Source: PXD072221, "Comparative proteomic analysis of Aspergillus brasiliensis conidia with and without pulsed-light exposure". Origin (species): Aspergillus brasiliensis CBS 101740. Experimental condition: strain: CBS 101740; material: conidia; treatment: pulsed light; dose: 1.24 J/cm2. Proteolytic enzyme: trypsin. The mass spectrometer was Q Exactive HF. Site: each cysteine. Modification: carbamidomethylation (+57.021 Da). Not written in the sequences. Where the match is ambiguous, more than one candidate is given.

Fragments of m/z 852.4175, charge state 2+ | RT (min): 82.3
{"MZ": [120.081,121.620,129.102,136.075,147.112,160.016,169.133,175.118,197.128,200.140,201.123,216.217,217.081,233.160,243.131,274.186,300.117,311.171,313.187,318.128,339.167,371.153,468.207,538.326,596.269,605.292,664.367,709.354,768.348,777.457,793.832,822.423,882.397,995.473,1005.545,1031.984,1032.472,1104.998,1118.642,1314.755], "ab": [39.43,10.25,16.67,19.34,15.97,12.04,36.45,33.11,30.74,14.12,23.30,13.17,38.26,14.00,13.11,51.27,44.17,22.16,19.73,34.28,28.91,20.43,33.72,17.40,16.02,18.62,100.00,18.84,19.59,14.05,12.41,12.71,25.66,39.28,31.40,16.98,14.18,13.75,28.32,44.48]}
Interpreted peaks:
y1-H2O: 129.102
imm Y: 136.075
y1: 147.112
a3: 311.171
b3: 339.167
b4: 468.207
b5: 596.269
y5: 605.292
b6: 709.354
y6: 768.348
b7: 822.423
y7: 882.397
y8: 995.473
Top candidate: (-17.03)-QNIEQLLNYSQNEK
Reliability: confident
Chemical formula: C73H114N20O27 | Precursor mass error: +2.5 ppm | Bond coverage: 8 of 13 | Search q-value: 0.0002 | From protein: FAD/NAD(P)-binding domain-containing protein (ASPBRDRAFT_122481, A0A1L9UQ54) | Organism: Aspergillus brasiliensis | Order not shown by the fragments: Q1-I3, S10-E13